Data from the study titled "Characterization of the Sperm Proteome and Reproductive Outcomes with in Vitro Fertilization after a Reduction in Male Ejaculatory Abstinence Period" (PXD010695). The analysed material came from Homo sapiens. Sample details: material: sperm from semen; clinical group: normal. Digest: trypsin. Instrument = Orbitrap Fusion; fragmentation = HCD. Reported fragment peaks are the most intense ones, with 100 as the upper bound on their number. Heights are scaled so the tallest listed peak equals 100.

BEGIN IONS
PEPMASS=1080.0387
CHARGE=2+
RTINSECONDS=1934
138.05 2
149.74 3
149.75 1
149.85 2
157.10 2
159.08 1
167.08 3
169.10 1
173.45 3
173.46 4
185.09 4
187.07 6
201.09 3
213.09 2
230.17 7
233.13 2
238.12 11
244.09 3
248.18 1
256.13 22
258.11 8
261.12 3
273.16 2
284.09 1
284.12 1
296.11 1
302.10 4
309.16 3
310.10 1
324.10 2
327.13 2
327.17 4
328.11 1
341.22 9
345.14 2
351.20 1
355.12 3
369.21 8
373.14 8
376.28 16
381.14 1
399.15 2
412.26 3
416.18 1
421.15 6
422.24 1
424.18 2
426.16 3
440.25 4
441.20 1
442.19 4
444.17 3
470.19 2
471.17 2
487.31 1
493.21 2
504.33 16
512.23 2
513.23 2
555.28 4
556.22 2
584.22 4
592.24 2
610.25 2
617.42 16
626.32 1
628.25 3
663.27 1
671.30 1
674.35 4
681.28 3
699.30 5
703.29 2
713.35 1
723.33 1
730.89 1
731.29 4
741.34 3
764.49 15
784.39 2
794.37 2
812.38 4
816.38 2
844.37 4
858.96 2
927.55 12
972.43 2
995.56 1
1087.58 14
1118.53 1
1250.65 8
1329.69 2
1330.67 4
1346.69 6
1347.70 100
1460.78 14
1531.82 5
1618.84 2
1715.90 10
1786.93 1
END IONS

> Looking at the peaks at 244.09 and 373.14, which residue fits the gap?
The residue mass of glutamate (E) is 129.04, which matches the gap of 129.05.

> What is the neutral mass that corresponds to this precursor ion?
2158.063 Da, obtained as 2 × (m/z − 1.00728).

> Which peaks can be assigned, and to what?
1347.70 y8+, 256.13 APS internal, 504.33 y2+, 617.42 y3+, 376.28 y1+, 764.49 y4+, 1460.78 y9+, 1087.58 y6+, 927.55 y5+, 238.12 APS-H2O internal, 1715.90 y12+, 373.14 b4+, 258.11 GEA internal, 1250.65 y7+, 369.21 PSAL internal, 230.17 whole tag, 421.15 PYC[+57.0215] internal, 187.07 b2+, 699.30 b8+, 1531.82 y10+, 327.17 APSA internal, 844.37 PYC[+57.0215]YFL internal, 731.29 PYC[+57.0215]YF internal, 185.09 PS internal, 812.38 b9+, 1330.67 y8-NH3+, 302.10 DGE internal, 584.22 PYC[+57.0215]Y internal, 674.35 y8++, 444.17 b5+, 167.08 PS-H2O internal, 355.12 b4-H2O+, 201.09 EA internal, 426.16 b5-H2O+, 244.09 b3+, 681.28 b8-H2O+, 628.25 b7+, 261.12 PY internal, 471.17 C[+57.0215]YF internal, 1618.84 y11+, 610.25 b7-H2O+, 784.39 a9+, 233.13 PY-CO internal, 324.10 YC[+57.0215] internal, 794.37 b9-H2O+, 345.14 a4+, 157.10 PS-CO internal, 671.30 a8+, 730.89 y9++, 487.31 y2-NH3+, 284.09 DGE-H2O internal, 169.10 AP internal, 1786.93 y13+, 159.08 a2+, 416.18 a5+, 296.11 YC[+57.0215]-CO internal

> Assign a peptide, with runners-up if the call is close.
ADGEAPSALPYC[+57.0215]YFLQK[+229.1629] - high

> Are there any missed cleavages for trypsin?
No, none.

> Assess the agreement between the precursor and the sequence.
With a calculated m/z of 1080.0377, the error comes to +1.0 ppm.

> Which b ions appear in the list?
b2, b3, b4, b5, b7, b8 and b9.